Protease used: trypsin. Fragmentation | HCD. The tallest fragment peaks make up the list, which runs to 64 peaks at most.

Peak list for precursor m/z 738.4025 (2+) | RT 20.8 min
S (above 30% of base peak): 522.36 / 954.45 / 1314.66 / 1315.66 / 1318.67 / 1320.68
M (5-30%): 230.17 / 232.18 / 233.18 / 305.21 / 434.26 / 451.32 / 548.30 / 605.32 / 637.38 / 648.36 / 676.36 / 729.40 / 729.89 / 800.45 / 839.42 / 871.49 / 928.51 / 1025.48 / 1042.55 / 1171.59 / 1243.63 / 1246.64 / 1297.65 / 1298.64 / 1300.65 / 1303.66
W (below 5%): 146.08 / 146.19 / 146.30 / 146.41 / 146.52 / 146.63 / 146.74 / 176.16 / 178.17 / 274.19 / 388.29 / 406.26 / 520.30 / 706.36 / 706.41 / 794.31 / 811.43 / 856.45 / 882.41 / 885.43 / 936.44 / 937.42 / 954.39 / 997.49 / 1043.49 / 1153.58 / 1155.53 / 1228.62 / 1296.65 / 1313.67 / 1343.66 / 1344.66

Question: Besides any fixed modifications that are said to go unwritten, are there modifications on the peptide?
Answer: Yes, a TMTpro tag on the N-terminus and a TMTpro tag on K8.

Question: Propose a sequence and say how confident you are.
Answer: (tmtpro)-ENGAYDAK(tmtpro)
Confidence: 99%
Other contenders: none in contention

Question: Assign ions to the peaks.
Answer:
954.45 → b6
522.36 → y2
434.26 → b1
729.89 → parent-17(2+)
1042.55 → y7
676.36 → b4
451.32 → y1
800.45 → y4
839.42 → b5
637.38 → y3
1025.48 → b7
928.51 → y6
548.30 → b2
729.40 → parent-18(2+)
305.21 → whole tag
605.32 → b3
648.36 → a4
871.49 → y5
406.26 → a1
811.43 → a5
937.42 → b6-17
520.30 → a2
936.44 → b6-18
997.49 → a7

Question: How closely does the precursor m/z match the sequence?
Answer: The calculated m/z is 738.4029, so the error is -0.6 ppm.

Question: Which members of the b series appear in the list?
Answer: b1, b2, b3, b4, b5, b6 and b7.

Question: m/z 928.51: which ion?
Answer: mz=928.51; ion=y6; description=the last 6 residues (GAYDAK), charge 1+